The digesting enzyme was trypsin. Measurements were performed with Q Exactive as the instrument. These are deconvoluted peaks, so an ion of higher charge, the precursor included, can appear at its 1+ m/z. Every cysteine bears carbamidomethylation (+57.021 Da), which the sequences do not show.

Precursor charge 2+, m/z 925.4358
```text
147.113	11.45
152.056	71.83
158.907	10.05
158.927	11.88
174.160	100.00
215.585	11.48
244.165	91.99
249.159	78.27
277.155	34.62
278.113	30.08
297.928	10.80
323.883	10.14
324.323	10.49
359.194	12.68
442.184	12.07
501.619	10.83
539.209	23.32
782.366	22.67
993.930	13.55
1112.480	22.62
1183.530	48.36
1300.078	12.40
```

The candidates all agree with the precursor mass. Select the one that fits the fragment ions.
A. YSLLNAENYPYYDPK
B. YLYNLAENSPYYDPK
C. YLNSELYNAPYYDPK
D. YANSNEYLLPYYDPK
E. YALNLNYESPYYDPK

B: YLYNLAENSPYYDPK.

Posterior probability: 0.99
Labelled peaks:
* 147.113 = y1
* 244.165 = y2
* 249.159 = a2
* 277.155 = b2
* 278.113 = int. YN
* 359.194 = y3
* 782.366 = y6
* 1112.480 = y9
* 1183.530 = y10